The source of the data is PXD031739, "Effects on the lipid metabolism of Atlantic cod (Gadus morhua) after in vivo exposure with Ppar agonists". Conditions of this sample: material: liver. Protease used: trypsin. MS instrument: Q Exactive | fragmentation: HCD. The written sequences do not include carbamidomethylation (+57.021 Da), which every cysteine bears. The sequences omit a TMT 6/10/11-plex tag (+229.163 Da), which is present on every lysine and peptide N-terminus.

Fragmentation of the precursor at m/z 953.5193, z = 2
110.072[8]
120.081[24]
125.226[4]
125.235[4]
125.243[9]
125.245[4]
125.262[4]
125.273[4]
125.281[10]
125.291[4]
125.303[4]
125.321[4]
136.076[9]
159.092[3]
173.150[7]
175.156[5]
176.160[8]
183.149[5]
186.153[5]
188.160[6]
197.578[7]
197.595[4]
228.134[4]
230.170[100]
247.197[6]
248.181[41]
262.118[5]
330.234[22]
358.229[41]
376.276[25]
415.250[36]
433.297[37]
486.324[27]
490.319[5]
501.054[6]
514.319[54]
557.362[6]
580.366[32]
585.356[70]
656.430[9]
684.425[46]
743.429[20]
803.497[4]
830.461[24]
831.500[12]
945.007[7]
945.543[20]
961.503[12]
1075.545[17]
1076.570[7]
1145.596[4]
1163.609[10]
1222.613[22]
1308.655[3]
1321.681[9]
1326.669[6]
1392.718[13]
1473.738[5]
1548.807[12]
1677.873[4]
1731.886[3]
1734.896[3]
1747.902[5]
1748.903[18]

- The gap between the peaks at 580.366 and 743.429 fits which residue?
  The step is 163.063; tyrosine (Y) has residue mass 163.063 and matches it.

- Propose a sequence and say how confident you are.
  QGVAVFNMSYFGK, confident

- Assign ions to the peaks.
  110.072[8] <n/a>
120.081[24] <imm F>
125.226[4] <n/a>
125.235[4] <n/a>
125.243[9] <n/a>
125.245[4] <n/a>
125.262[4] <n/a>
125.273[4] <n/a>
125.281[10] <n/a>
125.291[4] <n/a>
125.303[4] <n/a>
125.321[4] <n/a>
136.076[9] <imm Y>
159.092[3] <n/a>
173.150[7] <n/a>
175.156[5] <n/a>
176.160[8] <n/a>
183.149[5] <n/a>
186.153[5] <n/a>
188.160[6] <n/a>
197.578[7] <n/a>
197.595[4] <n/a>
228.134[4] <int(GVA)>
230.170[100] <whole tag>
247.197[6] <n/a>
248.181[41] <n/a>
262.118[5] <int(FN)>
330.234[22] <a1>
358.229[41] <b1>
376.276[25] <y1>
415.250[36] <b2>
433.297[37] <y2>
486.324[27] <a3>
490.319[5] <n/a>
501.054[6] <n/a>
514.319[54] <b3>
557.362[6] <a4>
580.366[32] <y3>
585.356[70] <b4>
656.430[9] <a5>
684.425[46] <b5>
743.429[20] <y4>
803.497[4] <a6>
830.461[24] <y5>
831.500[12] <b6>
945.007[7] <prec-NH3 2+>
945.543[20] <b7>
961.503[12] <y6>
1075.545[17] <y7>
1076.570[7] <b8>
1145.596[4] <b9-H2O>
1163.609[10] <b9>
1222.613[22] <y8>
1308.655[3] <b10-H2O>
1321.681[9] <y9>
1326.669[6] <b10>
1392.718[13] <y10>
1473.738[5] <b11>
1548.807[12] <y12>
1677.873[4] <n/a>
1731.886[3] <n/a>
1734.896[3] <n/a>
1747.902[5] <n/a>
1748.903[18] <n/a>

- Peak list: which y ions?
  y1, y2, y3, y4, y5, y6, y7, y8, y9, y10 and y12.